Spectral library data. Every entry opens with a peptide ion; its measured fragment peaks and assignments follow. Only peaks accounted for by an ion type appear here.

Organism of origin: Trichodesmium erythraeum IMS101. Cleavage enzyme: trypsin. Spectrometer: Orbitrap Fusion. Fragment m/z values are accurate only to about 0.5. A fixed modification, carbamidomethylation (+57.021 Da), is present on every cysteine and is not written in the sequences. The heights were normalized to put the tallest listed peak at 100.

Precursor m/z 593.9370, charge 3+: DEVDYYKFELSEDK
129.07 65 y1-H2O
136.04 64 imm. Y
147.13 25 y1
217.12 100 a2
244.13 14 y2-H2O
245.09 92 b2
262.13 53 y2
373.14 13 y3-H2O
391.12 14 y3
478.19 43 y4
498.28 17 y8^2
580.21 15 y9^2
591.26 39 y5
661.81 14 y10^2
718.79 34 y11^2
720.29 38 y6
721.25 12 y6 isotope
768.33 16 y12^2
867.37 95 y7
868.39 48 y7 isotope
995.42 54 y8
996.40 21 y8 isotope
1158.54 27 y9
1159.51 20 y9 isotope
Conf.: very strong

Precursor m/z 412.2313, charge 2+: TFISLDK
129.06 14 y1-H2O
147.05 16 y1
221.05 100 a2
231.15 7 b2-H2O
244.13 13 y2-H2O
249.11 11 b2
262.11 48 y2
375.18 22 y3
462.22 44 y4
463.17 15 y4 isotope
558.26 9 y5-NH3
575.27 22 y5
576.20 8 y5 isotope
Conf.: very strong